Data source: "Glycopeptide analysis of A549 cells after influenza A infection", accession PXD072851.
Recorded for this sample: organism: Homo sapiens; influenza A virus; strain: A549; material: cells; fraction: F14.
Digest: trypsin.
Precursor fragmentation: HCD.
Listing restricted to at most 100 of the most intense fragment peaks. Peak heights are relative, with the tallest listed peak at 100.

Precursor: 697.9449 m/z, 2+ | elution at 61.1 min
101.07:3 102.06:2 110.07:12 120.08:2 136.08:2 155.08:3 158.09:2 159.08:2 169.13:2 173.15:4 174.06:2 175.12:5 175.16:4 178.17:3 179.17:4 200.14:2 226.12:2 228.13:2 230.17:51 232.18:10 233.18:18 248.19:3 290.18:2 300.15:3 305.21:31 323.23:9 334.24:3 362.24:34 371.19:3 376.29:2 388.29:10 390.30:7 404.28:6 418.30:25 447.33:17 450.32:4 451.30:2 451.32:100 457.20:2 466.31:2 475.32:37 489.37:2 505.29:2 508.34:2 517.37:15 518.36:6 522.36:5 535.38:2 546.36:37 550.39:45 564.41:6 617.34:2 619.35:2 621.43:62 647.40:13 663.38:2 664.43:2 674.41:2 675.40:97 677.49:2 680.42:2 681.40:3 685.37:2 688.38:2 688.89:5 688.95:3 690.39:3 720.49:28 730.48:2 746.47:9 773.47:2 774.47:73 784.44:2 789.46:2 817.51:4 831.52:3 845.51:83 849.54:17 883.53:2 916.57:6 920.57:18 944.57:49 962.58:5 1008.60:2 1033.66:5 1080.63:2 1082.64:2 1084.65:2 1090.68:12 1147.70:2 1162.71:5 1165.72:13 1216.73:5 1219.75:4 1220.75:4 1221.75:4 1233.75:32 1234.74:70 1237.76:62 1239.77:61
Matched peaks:
- y1 +K(tmtpro), 451.32
- y2 +V, 550.39
- y3 +A, 621.43
- y4 +V, 720.49
- y5 +E, 849.54
- y6 +A, 920.57
- y7 +L, 1033.66
- b1 +(tmtpro)-G, 362.24
- b2 +L, 475.32
- b3 +A, 546.36
- b4 +E, 675.40
- b5 +V, 774.47
- b6 +A, 845.51
- b7 +V, 944.57
- y5-H2O, 831.52
- a1, 334.24
- a2, 447.33
- a3, 518.36
- a4, 647.40
- a5, 746.47
- a6, 817.51
- a7, 916.57
- internal AEV, 300.15
- internal AEVA, 371.19
- imm. E, 102.06
- whole tag, 305.21
Leading candidate: (tmtpro)-GLAEVAVK(tmtpro)
Assignment confidence: almost certain
Calculated monoisotopic mass: 1393.8790 Da
Explained intensity: 58%
Bonds covered: 7 of 7
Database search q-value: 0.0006
Protein match: Nucleolar complex protein 3 homolog (NOC3L, Q8WTT2)
Residues: 337-344
Measured neutral mass: 1393.875 Da
Order taken from the database: none